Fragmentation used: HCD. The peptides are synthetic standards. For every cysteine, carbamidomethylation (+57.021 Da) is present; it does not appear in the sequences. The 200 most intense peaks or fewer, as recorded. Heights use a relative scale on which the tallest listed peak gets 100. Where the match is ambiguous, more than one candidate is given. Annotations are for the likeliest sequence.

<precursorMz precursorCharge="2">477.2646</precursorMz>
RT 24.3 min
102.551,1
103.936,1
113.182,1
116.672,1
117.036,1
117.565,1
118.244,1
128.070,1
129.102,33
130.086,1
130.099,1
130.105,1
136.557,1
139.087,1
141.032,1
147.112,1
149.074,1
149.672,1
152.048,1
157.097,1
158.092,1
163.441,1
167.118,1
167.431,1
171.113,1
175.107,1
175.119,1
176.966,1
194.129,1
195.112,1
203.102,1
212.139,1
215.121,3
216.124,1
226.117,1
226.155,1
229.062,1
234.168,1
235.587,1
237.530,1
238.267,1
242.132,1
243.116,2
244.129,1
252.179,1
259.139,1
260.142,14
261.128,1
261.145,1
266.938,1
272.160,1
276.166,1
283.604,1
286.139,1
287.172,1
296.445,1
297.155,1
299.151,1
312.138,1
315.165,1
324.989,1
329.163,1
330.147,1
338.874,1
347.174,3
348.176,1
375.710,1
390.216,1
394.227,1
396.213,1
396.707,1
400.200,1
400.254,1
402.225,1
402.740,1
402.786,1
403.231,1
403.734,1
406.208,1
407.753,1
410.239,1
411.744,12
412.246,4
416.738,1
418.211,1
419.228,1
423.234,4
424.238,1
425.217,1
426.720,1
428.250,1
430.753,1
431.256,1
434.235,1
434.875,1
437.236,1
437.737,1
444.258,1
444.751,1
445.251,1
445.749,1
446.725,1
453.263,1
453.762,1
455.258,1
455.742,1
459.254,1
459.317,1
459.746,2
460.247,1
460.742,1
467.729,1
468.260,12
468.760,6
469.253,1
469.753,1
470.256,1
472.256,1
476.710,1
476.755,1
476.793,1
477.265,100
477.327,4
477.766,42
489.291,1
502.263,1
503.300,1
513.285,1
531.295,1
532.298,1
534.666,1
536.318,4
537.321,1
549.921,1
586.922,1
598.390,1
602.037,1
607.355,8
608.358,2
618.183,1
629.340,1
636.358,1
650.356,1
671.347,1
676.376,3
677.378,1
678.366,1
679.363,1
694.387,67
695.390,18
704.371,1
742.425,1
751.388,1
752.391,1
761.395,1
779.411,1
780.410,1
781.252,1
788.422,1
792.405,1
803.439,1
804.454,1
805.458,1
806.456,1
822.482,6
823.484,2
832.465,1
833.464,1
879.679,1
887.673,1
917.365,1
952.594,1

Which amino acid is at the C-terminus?
Residue: arginine (R).

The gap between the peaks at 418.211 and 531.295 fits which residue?
The spacing of 113.084 matches leucine or isoleucine (L/I), whose residue mass is 113.084.

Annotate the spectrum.
158.092: y1-NH3+, 175.119: y1+, 242.132: b2-H2O+, 243.116: b2-NH3+, 259.139: y2-NH3+, 260.142: b2+, 261.145: b2+ isotope, 272.160: internal SAL, 276.166: y2+, 287.172: internal KSA, 329.163: b3-H2O+, 330.147: b3-NH3+, 347.174: b3+, 348.176: b3+ isotope, 390.216: a4+, 400.200: b4-H2O+, 400.254: internal KSAL, 402.740: y7-H2O++, 403.231: y7-NH3++, 403.734: y7-NH3++ isotope, 406.208: y3-NH3+, 411.744: y7++, 412.246: y7++ isotope, 418.211: b4+, 419.228: internal SALF, 423.234: y3+, 424.238: y3+ isotope, 468.260: precursor-H2O++, 468.760: precursor-H2O++ isotope, 477.265: precursor++, 477.766: precursor++ isotope, 503.300: a5+, 513.285: b5-H2O+, 531.295: b5+, 532.298: b5+ isotope, 536.318: y4+, 537.321: y4+ isotope, 607.355: y5+, 608.358: y5+ isotope, 676.376: y6-H2O+, 677.378: y6-H2O+ isotope, 678.366: b6+, 679.363: b6+ isotope, 694.387: y6+, 695.390: y6+ isotope, 761.395: b7-H2O+, 779.411: b7+, 780.410: b7+ isotope, 805.458: y7-NH3+, 806.456: y7-NH3+ isotope, 822.482: y7+, 823.484: y7+ isotope

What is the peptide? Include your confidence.
MKSALFTR - 99%